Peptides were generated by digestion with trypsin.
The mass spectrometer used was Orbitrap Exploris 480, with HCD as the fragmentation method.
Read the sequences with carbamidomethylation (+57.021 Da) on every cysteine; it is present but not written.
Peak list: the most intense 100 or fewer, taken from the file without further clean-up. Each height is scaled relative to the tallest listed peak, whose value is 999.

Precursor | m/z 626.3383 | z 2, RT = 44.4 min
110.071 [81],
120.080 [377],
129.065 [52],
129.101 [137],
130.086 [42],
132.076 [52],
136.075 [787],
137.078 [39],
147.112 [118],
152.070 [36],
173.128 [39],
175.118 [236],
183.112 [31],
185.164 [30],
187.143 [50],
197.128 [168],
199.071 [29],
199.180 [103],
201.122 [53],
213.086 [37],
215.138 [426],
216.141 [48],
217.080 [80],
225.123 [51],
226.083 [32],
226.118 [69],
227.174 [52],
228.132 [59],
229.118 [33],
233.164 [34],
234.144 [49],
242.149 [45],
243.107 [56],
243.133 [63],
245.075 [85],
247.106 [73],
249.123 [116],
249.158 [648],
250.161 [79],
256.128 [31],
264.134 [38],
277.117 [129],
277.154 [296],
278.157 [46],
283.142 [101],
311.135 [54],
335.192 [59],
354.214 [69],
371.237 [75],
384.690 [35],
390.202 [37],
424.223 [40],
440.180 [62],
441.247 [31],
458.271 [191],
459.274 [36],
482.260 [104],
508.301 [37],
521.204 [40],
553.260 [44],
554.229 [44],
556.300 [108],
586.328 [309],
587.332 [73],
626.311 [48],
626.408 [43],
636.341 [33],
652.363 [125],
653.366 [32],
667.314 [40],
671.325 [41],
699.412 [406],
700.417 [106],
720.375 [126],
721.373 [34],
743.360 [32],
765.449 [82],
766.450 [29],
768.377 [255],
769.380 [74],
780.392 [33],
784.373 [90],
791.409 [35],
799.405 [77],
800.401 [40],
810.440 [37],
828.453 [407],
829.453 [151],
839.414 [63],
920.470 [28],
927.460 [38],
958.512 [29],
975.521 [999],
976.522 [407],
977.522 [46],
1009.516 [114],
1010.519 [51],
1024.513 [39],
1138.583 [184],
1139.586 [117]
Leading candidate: IYFEIQSPVR
Reliability: 99%
Modified residues: none
Calculated mass: 1250.6659 Da
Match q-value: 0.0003
Measured neutral mass: 1250.662 Da
Labelled peaks: immonium F at 120.080, immonium Y at 136.075, immonium Y M+1 at 137.078, y1 at 175.118, internal PV at 197.128, internal EI-28 at 215.138, internal EI-28 M+1 at 216.141, internal EI-18 at 225.123, internal IQ at 242.149, internal EI at 243.133, internal FE-28 at 249.123, a2 at 249.158, a2 M+1 at 250.161, internal FE at 277.117, b2 at 277.154, b2 M+1 at 278.157, internal YF-28 at 283.142, internal YF at 311.135, y3-17 at 354.214, y3 at 371.237, internal FEI at 390.202, b3 at 424.223, internal YFE at 440.180, y4-17 at 441.247, y4 at 458.271, y4 M+1 at 459.274, b4 at 553.260, y5 at 586.328, y5 M+1 at 587.332, y6 at 699.412, y6 M+1 at 700.417, y7-18 at 810.440, y7 at 828.453, y7 M+1 at 829.453, y8 at 975.521, y8 M+1 at 976.522, y8 M+2 at 977.522, y9 at 1138.583, y9 M+1 at 1139.586